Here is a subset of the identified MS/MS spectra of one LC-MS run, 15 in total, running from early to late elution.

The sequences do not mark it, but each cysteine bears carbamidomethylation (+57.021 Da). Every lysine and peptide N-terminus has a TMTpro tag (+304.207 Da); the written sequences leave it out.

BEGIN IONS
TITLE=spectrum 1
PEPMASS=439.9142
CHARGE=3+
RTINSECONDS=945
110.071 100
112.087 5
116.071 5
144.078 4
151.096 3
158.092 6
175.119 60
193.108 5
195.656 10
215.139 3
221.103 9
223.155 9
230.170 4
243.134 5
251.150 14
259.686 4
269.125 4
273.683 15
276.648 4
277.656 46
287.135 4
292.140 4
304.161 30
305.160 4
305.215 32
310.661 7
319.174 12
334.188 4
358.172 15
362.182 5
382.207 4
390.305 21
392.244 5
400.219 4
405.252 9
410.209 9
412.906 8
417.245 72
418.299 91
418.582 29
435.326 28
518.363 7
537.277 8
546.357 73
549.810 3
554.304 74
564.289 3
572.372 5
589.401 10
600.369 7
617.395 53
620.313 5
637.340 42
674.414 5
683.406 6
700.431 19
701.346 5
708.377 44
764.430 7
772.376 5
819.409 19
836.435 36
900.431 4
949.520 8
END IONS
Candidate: LQAM(ox)HLER (near certain, 99%)
Precursor mass error: +0.9 ppm | Bonds covered: 7 of 7 | Protein: RNA cytosine C(5)-methyltransferase NSUN2 (NSUN2, Q08J23) | Order taken from the database: none
Fragment annotation: 110.071: H immonium, 418.299: b1, 554.304: y4, 546.357: b2, 417.245: y3, 175.119: y1, 617.395: b3, 277.656: y4²⁺, 708.377: y6-CH4SO, 637.340: y5-CH4SO, 836.435: y7-CH4SO, 305.215: whole tag, 304.161: y2, 418.582: p-CH4SO³⁺, 390.305: a1, 700.431: b4-CH4SO, 251.150: HL internal, 589.401: a3, 223.155: HL-CO internal, 537.277: y4-NH3, 518.363: a2, 600.369: b3-NH3, 764.430: b4, 158.092: y1-NH3, 112.087: R-NH3 immonium, 772.376: y6, 701.346: y5, 243.134: LE internal, 287.135: y2-NH3, 400.219: y3-NH3, 900.431: y7, 215.139: LE-CO internal

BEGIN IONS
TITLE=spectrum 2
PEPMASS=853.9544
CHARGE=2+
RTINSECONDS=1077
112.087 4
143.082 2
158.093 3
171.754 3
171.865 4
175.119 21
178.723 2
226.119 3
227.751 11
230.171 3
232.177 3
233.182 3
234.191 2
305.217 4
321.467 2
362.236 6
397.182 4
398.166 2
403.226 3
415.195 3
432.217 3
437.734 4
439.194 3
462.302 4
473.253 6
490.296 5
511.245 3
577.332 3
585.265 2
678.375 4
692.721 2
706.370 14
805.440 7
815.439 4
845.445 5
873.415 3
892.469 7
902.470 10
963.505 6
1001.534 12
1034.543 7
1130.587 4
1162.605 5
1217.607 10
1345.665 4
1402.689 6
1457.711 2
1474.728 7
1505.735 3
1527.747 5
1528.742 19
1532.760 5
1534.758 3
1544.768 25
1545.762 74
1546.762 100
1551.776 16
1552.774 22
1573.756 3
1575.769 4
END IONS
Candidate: GQSEVSAAQLQER (near certain, 99%)
Precursor mass error: +1.3 ppm | Bonds covered: 11 of 12 | Protein: Growth arrest-specific protein 6 (GAS6, Q14393) | Order taken from the database: Q11-E12
Fragment annotation: 175.119: y1, 706.370: b4, 1001.534: y9, 902.470: y8, 1217.607: y11, 805.440: b5, 1034.543: b8, 892.469: b6, 963.505: b7, 362.236: b1, 1162.605: b9, 490.296: b2, 845.445: p-NH3²⁺, 678.375: a4, 1130.587: y10, 815.439: y7, 112.087: R-NH3 immonium, 462.302: a2, 1345.665: y12, 305.217: whole tag, 577.332: b3, 415.195: y3-NH3, 432.217: y3, 158.093: y1-NH3

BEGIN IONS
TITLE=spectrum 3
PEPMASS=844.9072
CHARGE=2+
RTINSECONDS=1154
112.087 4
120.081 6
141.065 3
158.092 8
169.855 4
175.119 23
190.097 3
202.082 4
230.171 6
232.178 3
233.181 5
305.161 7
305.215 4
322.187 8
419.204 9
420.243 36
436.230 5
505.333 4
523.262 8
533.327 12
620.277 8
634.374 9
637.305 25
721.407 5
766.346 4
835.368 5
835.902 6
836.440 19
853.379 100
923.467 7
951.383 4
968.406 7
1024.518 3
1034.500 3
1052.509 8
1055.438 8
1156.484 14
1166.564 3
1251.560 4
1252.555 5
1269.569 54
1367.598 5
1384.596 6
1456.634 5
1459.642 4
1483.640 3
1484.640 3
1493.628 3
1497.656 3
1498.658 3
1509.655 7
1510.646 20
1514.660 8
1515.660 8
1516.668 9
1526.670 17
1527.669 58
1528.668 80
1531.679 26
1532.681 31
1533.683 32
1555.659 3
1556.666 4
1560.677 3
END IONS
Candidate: DITSDSENSNFR (near certain, 99%)
Precursor mass error: +1.4 ppm | Bonds covered: 11 of 11 | Protein: Tumor necrosis factor receptor superfamily member 6 (FAS, P25445) | Order taken from the database: none
Fragment annotation: 853.379: y7, 1269.569: y11, 420.243: b1, 637.305: y5, 175.119: y1, 836.440: b5, 1156.484: y10, 533.327: b2, 634.374: b3, 419.204: y3-NH3, 1055.438: y9, 1052.509: b7, 620.277: y5-NH3, 158.092: y1-NH3, 523.262: y4, 322.187: y2, 968.406: y8, 305.161: y2-NH3, 923.467: b6, 120.081: F immonium, 835.902: p-H2O²⁺, 1252.555: y11-NH3, 436.230: y3, 721.407: b4, 835.368: y7-H2O, 766.346: y6, 112.087: R-NH3 immonium, 305.215: whole tag, 951.383: y8-NH3, 1251.560: y11-H2O, 202.082: NS internal, 505.333: a2, 1498.658: b11-NH3 isotope, 1024.518: a7, 1497.656: b11-NH3, 1034.500: b7-H2O

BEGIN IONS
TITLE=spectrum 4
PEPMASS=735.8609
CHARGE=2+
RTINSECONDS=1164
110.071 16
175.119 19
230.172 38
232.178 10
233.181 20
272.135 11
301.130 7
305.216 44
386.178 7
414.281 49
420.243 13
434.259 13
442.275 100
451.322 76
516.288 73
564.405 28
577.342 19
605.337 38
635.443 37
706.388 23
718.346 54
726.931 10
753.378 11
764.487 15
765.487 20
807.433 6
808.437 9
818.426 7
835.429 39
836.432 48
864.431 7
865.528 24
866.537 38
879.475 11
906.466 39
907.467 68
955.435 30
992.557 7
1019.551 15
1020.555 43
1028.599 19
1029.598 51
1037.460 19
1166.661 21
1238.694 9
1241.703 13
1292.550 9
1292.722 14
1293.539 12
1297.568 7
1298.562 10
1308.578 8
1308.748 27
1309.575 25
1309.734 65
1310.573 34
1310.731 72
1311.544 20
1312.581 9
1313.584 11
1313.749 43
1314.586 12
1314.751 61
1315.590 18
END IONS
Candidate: EGFDSDINNR (very likely, 90%)
Precursor mass error: +0.1 ppm | Bonds covered: 4 of 9 | Protein: Elongator complex protein 5 (ELP5, Q8TE02) | Order taken from the database: G2-D4, S5-D6, I7-N9
Fragment annotation: 516.288: y4, 718.346: y6, 305.216: whole tag, 955.435: b6, 175.119: y1, 1037.460: y9, 434.259: b1, 753.378: b4, 272.135: y2-NH3, 386.178: y3-NH3
Further peaks fit a co-eluting peptide: HYTEAIK (2+), giving 451.322: y1, 564.405: y2, 605.337: b2, 635.443: y3, 706.388: b3, 764.487: y4, 835.429: b4, 865.528: y5, 906.466: b5, 1019.551: b6, 1028.599: y6

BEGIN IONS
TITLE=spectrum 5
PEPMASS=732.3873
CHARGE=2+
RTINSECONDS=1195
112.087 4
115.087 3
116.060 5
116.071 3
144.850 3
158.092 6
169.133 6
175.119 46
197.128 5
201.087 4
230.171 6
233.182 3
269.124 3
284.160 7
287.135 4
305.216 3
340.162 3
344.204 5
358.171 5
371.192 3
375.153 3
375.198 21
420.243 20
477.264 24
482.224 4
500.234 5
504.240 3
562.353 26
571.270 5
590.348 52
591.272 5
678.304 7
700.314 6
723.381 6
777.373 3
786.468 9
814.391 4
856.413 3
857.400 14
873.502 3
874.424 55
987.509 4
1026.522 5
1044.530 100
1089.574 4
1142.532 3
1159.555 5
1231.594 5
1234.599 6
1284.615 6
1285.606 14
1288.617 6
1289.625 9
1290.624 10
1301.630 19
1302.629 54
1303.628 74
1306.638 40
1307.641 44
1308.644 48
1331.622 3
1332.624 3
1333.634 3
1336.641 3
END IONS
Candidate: DGIPVSSEAER (near certain, 99%)
Precursor mass error: +0.8 ppm | Bonds covered: 9 of 10 | Protein: Endoplasmic reticulum-Golgi intermediate compartment protein 3 (ERGIC3, Q9Y282) | Order taken from the database: A9-E10
Fragment annotation: 1044.530: y10, 874.424: y8, 590.348: b3, 175.119: y1, 562.353: a3, 477.264: b2, 375.198: y3, 420.243: b1, 857.400: y8-NH3, 786.468: b5, 678.304: y6, 284.160: PVS internal, 723.381: p-H2O²⁺, 169.133: PV-CO internal, 158.092: y1-NH3, 571.270: PVSSEA internal, 500.234: PVSSE internal, 1026.522: y10-H2O, 358.171: y3-NH3, 197.128: PV internal, 591.272: y5, 112.087: R-NH3 immonium, 287.135: y2-NH3, 1089.574: b8, 201.087: EA internal, 987.509: y9, 504.240: y4, 375.153: SSEA internal, 777.373: y7, 873.502: b6, 856.413: y8-H2O, 305.216: whole tag, 371.192: PVSS internal

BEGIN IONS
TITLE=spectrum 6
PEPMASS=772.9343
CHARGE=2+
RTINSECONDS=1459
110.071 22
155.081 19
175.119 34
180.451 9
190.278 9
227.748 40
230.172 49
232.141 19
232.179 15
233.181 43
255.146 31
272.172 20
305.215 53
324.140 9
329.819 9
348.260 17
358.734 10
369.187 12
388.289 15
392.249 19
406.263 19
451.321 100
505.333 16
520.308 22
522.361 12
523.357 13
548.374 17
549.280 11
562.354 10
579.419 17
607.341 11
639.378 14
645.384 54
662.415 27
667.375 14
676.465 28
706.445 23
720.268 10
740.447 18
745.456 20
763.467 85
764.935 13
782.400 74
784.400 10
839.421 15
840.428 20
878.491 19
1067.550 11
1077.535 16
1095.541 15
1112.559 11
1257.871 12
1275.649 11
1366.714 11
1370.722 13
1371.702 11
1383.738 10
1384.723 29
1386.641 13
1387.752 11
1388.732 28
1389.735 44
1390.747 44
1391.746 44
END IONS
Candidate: TNFDGPSAK (near certain, 99%)
Precursor mass error: +3.2 ppm | Bonds covered: 7 of 8 | Protein: EKC/KEOPS complex subunit GON7 (GON7, Q9BXV9) | Order taken from the database: P6-S7
Fragment annotation: 451.321: y1, 763.467: y5, 782.400: b4, 305.215: whole tag, 706.445: y4, 520.308: b2, 745.456: y5-H2O, 406.263: b1, 878.491: y6, 505.333: y2-NH3, 1077.535: b8-NH3, 839.421: b5, 667.375: b3, 639.378: a3, 522.361: y2

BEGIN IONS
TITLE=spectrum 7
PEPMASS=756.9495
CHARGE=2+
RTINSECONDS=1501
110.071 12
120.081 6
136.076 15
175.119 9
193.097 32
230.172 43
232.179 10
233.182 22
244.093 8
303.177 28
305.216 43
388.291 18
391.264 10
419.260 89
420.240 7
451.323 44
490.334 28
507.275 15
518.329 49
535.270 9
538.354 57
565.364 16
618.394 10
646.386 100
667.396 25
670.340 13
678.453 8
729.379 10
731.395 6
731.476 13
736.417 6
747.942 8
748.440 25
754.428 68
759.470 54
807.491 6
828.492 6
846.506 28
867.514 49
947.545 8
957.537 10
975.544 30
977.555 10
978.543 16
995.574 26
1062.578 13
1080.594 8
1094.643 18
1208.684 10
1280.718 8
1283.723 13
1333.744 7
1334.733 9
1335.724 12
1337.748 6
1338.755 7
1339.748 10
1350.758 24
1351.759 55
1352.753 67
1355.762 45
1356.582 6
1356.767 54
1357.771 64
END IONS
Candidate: NVQLSESK (near certain, 99%)
Precursor mass error: +2.6 ppm | Bonds covered: 7 of 7 | Protein: Serine/threonine-protein kinase RIO1 (RIOK1, Q9BRS2) | Order taken from the database: none
Fragment annotation: 646.386: b3, 419.260: b1, 754.428: y4, 538.354: y2, 759.470: b4, 518.329: b2, 867.514: y5, 451.323: y1, 305.216: whole tag, 975.544: b6, 490.334: a2, 846.506: b5, 995.574: y6, 667.396: y3, 748.440: p-NH3²⁺, 1094.643: y7, 978.543: y6-NH3, 731.476: a4, 1062.578: b7, 618.394: a3, 957.537: b6-H2O, 977.555: y6-H2O, 391.264: a1, 747.942: p-H2O²⁺, 736.417: y4-H2O, 828.492: b5-H2O

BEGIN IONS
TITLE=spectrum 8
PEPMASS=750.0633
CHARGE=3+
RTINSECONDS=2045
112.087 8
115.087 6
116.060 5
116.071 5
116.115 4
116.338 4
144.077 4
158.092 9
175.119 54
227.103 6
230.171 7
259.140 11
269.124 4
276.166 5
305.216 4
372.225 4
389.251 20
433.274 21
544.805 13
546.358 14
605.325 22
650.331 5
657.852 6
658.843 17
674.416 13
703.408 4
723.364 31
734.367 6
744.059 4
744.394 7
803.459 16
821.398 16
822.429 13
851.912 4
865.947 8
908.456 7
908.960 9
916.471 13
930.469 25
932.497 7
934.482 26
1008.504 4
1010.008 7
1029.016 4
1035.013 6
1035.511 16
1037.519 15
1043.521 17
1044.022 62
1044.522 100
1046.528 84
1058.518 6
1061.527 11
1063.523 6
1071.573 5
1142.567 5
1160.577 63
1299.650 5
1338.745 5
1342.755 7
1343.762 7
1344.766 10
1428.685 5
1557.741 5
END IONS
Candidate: QLQEERPELSESELTR (near certain, 99%)
Precursor mass error: +0.6 ppm | Bonds covered: 15 of 15 | Protein: Nucleolar transcription factor 1 (UBTF, P17480) | Order taken from the database: none
Fragment annotation: 1160.577: y10, 175.119: y1, 723.364: y12²⁺, 934.482: y8, 930.469: b13²⁺, 605.325: y5, 433.274: b1, 389.251: y3, 658.843: y11²⁺, 803.459: b4, 821.398: y7, 546.358: b2, 674.416: b3, 822.429: b11²⁺, 916.471: y8-H2O, 544.805: b6²⁺, 259.140: y2-NH3, 908.960: y15²⁺ isotope, 158.092: y1-NH3, 112.087: R-NH3 immonium, 865.947: b12²⁺, 908.456: y15²⁺, 744.394: p-H2O³⁺ isotope, 932.497: b5, 657.852: b8²⁺, 227.103: PE internal, 734.367: y6, 1063.523: y9, 1142.567: y10-H2O, 1071.573: b6-NH3, 276.166: y2, 1428.685: y12-NH3, 650.331: y11-NH3²⁺, 1557.741: y13-NH3, 1299.650: y11-NH3, 744.059: p-H2O³⁺, 305.216: whole tag, 1029.016: b15-NH3²⁺, 851.912: y14²⁺, 372.225: y3-NH3

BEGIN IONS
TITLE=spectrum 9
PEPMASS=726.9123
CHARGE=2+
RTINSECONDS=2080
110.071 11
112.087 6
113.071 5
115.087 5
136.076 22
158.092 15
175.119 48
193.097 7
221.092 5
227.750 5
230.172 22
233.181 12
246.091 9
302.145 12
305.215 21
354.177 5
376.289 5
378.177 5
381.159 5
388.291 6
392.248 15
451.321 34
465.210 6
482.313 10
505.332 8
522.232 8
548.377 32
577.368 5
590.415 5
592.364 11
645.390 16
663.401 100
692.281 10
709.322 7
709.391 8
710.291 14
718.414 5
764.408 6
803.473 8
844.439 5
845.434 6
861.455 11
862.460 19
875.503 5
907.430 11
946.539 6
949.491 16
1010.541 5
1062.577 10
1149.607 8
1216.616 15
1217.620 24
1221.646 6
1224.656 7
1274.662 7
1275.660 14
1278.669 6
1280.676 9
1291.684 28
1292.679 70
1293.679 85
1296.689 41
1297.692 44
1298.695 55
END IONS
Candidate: SLSPGGAALGYR (very likely, 90%)
Precursor mass error: +3.0 ppm | Bonds covered: 5 of 11 | Protein: RNA-binding protein 15 (RBM15, Q96T37) | Order taken from the database: G5-Y11
Fragment annotation: 175.119: y1, 136.076: Y immonium, 305.215: whole tag, 158.092: y1-NH3, 392.248: b1, 592.364: b3, 861.455: y9, 505.332: b2, 112.087: R-NH3 immonium, 764.408: y8, 378.177: y3-NH3, 844.439: y9-NH3

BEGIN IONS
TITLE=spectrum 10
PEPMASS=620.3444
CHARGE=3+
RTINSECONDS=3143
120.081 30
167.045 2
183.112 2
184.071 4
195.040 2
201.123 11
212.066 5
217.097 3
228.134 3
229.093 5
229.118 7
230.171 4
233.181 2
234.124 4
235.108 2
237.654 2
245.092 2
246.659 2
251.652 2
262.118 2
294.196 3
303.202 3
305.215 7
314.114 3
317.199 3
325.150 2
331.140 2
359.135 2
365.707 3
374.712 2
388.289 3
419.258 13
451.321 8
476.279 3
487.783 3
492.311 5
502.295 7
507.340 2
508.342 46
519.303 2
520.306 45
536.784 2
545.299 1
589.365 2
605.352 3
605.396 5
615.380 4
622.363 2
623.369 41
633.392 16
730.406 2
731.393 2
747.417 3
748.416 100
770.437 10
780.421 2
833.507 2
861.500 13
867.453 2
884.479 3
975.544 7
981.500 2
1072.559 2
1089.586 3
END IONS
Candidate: NTIDINNFDGK (near certain, 99%)
Precursor mass error: +1.7 ppm | Bonds covered: 10 of 10 | Protein: TATA-binding protein-associated factor 172 (BTAF1, O14981) | Order taken from the database: none
Fragment annotation: 748.416: b4, 508.342: y2, 520.306: b2, 623.369: y3, 120.081: F immonium, 633.392: b3, 419.258: b1, 861.500: b5, 201.123: ID-CO internal, 770.437: y4, 451.321: y1, 502.295: b2-H2O, 229.118: ID internal, 305.215: whole tag, 975.544: b6, 229.093: NN internal, 492.311: a2, 605.396: a3, 234.124: NF-CO internal, 615.380: b3-H2O, 228.134: IN internal, 884.479: y5, 1089.586: b7, 731.393: b4-NH3, 730.406: b4-H2O, 833.507: a5, 981.500: y6-NH3, 867.453: y5-NH3, 262.118: NF internal, 1072.559: b7-NH3

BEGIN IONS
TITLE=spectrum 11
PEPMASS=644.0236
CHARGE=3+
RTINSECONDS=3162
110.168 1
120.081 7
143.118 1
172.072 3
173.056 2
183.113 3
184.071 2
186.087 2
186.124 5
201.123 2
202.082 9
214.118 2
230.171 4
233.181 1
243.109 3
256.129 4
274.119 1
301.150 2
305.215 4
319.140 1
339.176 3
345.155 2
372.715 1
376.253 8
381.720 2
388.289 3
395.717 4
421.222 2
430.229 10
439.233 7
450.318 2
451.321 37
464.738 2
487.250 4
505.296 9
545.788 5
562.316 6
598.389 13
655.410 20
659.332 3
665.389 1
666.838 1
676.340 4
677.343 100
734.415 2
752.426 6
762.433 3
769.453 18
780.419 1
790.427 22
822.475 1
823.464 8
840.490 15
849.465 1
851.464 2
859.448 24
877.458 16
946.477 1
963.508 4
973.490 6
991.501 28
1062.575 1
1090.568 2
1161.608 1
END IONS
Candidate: AEGDISNVANGFK (near certain, 99%)
Precursor mass error: +1.9 ppm | Bonds covered: 12 of 12 | Protein: Ataxin-10 (ATXN10, Q9UBB4) | Order taken from the database: none
Fragment annotation: 677.343: b4, 451.321: y1, 991.501: b7, 859.448: b6-H2O, 790.427: b5, 655.410: y3, 769.453: y4, 877.458: b6, 840.490: y5, 598.389: y2, 505.296: b2, 202.082: SN internal, 376.253: b1, 823.464: y5-NH3, 120.081: F immonium, 562.316: b3, 752.426: y4-NH3, 973.490: b7-H2O, 186.124: NV-CO internal, 305.215: whole tag, 963.508: a7, 172.072: NG internal, 659.332: b4-H2O, 183.113: IS-H2O internal, 243.109: ANG internal, 762.433: a5, 1090.568: b8, 214.118: NV internal, 186.087: AN internal, 201.123: IS internal, 301.150: SNV internal, 173.056: GD internal, 184.071: SN-H2O internal, 1161.608: b9, 849.465: a6, 319.140: NGF internal, 1062.575: a8

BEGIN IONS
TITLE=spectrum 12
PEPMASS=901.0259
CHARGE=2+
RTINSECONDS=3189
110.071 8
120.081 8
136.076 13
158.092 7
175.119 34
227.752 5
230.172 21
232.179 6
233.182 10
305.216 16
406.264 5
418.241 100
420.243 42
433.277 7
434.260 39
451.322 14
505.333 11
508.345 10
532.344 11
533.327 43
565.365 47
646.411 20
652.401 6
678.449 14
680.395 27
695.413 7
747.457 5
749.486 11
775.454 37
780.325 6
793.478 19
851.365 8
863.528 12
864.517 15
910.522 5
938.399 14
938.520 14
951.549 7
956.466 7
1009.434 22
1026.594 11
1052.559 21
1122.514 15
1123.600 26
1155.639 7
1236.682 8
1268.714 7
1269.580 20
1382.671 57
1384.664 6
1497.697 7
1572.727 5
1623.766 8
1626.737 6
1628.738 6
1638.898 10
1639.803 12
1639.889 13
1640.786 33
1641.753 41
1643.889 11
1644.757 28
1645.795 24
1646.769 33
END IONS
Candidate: EVLEYNAIGGK (near certain, 99%)
Precursor mass error: +5.2 ppm | Bonds covered: 10 of 10 | Protein: Farnesyl pyrophosphate synthase (FDPS, P14324) | Order taken from the database: none
Fragment annotation: 565.365: y3, 533.327: b2, 434.260: b1, 775.454: b4, 1123.600: b7, 1052.559: b6, 646.411: b3, 305.216: whole tag, 451.322: y1, 678.449: y4, 938.520: b5, 136.076: Y immonium, 863.528: y6, 749.486: y5, 1026.594: y7, 505.333: a2, 508.345: y2, 1236.682: b8, 1155.639: y8, 1268.714: y9, 910.522: a5, 747.457: a4, 406.264: a1

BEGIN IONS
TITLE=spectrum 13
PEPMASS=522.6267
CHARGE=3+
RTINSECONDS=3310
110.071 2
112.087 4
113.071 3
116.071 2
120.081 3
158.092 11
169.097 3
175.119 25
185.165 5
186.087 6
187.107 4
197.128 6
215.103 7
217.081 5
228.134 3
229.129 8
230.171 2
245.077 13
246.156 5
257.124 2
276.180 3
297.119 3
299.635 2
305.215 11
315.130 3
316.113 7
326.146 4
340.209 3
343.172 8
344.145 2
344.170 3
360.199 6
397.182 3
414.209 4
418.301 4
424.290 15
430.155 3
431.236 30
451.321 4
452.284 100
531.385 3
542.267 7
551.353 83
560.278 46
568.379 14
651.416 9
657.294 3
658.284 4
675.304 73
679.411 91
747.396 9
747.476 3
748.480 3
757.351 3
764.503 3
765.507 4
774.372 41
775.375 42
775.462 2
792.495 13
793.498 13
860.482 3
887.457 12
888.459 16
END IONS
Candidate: FVQIVDEANAR (near certain, 99%)
Precursor mass error: +3.1 ppm | Bonds covered: 10 of 10 | Protein: Dual specificity protein phosphatase 23 (DUSP23, Q9BVJ7) | Order taken from the database: none
Fragment annotation: 452.284: b1, 679.411: b3, 551.353: b2, 675.304: y6, 560.278: y5, 774.372: y7, 431.236: y4, 175.119: y1, 424.290: a1, 793.498: b4 isotope, 245.077: DE internal, 792.495: b4, 887.457: y8, 305.215: whole tag, 158.092: y1-NH3, 651.416: a3, 343.172: y3-NH3, 229.129: y2-NH3, 542.267: y5-H2O, 215.103: VD internal, 316.113: DEA internal, 186.087: AN internal, 360.199: y3, 246.156: y2, 217.081: DE-CO internal, 658.284: y6-NH3, 414.209: y4-NH3, 187.107: VD-CO internal, 112.087: R-NH3 immonium, 297.119: EAN-H2O internal, 120.081: F immonium, 764.503: a4, 430.155: DEAN internal, 228.134: VQ internal, 657.294: y6-H2O, 315.130: EAN internal, 757.351: y7-NH3, 344.145: VDE internal, 775.462: b4-NH3, 257.124: ANA internal

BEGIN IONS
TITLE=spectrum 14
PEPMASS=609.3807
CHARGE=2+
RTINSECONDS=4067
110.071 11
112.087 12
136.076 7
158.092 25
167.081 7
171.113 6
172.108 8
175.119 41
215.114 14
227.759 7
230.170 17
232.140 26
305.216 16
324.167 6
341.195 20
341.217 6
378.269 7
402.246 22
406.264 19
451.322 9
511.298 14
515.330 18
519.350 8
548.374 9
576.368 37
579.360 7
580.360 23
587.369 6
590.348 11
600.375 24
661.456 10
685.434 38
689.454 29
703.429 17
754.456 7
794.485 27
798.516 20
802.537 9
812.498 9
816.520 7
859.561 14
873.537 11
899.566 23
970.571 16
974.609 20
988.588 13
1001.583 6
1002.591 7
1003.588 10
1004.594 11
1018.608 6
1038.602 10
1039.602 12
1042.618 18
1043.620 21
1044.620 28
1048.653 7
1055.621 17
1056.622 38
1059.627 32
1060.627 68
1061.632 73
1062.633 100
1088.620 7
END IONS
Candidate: TLSPGILGR (very likely, 95%)
Precursor mass error: +0.4 ppm | Bonds covered: 6 of 8 | Protein: DALR anticodon-binding domain-containing protein 3 (DALRD3, Q5D0E6) | Order taken from the database: S3-P4, G5-I6
Fragment annotation: 175.119: y1, 794.485: y8-H2O, 232.140: y2, 158.092: y1-NH3, 600.375: p-H2O²⁺, 406.264: b1, 515.330: y5, 703.429: b4, 305.216: whole tag, 215.114: y2-NH3, 112.087: R-NH3 immonium, 873.537: b6, 812.498: y8, 519.350: b2, 378.269: a1, 341.217: GILG internal

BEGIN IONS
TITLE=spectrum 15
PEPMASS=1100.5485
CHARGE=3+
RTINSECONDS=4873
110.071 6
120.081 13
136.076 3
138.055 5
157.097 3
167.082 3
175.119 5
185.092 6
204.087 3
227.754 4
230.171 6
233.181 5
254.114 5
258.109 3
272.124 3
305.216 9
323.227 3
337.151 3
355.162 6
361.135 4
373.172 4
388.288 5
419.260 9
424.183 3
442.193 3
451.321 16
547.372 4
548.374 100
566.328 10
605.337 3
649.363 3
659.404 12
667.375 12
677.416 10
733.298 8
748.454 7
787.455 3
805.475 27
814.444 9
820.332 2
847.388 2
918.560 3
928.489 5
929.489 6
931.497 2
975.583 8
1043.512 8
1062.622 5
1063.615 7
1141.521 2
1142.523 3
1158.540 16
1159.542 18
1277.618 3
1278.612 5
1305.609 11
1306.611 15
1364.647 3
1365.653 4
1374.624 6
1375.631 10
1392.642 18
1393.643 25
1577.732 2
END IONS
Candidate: NFTFNDDFSPSSTSSADLSGLGAEPK (near certain, 99%)
Precursor mass error: +3.3 ppm | Bonds covered: 17 of 25 | Protein: Neurabin-1 (PPP1R9A, Q9ULJ8) | Order taken from the database: P10-L18
Fragment annotation: 548.374: y2, 805.475: y5, 1393.643: b9 isotope, 1392.642: b9, 1159.542: b7 isotope, 451.321: y1, 1158.540: b7, 1306.611: b8 isotope, 120.081: F immonium, 667.375: b3, 659.404: y3-H2O, 1305.609: b8, 566.328: b2, 1375.631: b9-H2O isotope, 677.416: y3, 814.444: b4, 419.260: b1, 305.216: whole tag, 975.583: y7, 1043.512: b6, 748.454: y4, 185.092: SP internal, 1374.624: b9-H2O, 929.489: b5 isotope, 355.162: GAEP internal, 928.489: b5, 1062.622: y8, 254.114: SPS-H2O internal, 1365.653: a9 isotope, 361.135: SSAD internal, 373.172: PSST internal, 258.109: GAE internal, 1277.618: a8, 157.097: SP-CO internal, 272.124: SPS internal, 1364.647: a9, 918.560: y6, 167.082: SP-H2O internal, 1142.523: b7-NH3 isotope, 649.363: b3-H2O, 1141.521: b7-NH3

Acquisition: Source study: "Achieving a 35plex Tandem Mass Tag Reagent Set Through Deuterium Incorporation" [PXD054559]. The sample under study is from Homo sapiens. Sample details: material: cells. Protease used: trypsin. Fragmented by HCD.